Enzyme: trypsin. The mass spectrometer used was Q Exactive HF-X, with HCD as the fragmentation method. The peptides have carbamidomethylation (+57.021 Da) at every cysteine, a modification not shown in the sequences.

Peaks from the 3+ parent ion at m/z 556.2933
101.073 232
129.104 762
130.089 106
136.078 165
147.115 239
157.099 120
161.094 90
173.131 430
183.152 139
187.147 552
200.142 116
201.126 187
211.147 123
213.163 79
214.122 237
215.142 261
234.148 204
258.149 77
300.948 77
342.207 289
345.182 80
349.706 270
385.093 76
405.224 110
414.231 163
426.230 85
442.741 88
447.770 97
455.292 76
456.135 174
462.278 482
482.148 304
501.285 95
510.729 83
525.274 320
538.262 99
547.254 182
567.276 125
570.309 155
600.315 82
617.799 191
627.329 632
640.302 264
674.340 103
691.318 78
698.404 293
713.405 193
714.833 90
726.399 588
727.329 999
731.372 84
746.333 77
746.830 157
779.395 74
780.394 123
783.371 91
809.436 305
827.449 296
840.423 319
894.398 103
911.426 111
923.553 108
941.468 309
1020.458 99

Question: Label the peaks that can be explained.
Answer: immonium Q (101.07) | y1-18 (129.10) | y1-17 (130.09) | immonium Y (136.08) | y1 (147.12) | y2 (234.15) | GVT internal (258.15) | y3-17 (345.18) | b8-18^2 (405.22) | b8^2 (414.23) | y4 (525.27) | b5 (570.31) | b6 (627.33) | y5 (640.30) | a7 (698.40) | b7 (726.40) | y6 (727.33) | b8-18 (809.44) | b8 (827.45) | y7 (840.42) | y8 (941.47)

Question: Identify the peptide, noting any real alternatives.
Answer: AIRNDGVTLSDYQSK [0.99]

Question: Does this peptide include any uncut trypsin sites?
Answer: After R3; 1 in total.

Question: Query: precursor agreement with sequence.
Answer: m/z (calc) = 556.2847; error = +15.5 ppm.

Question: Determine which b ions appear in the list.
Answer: b5, b6, b7 and b8.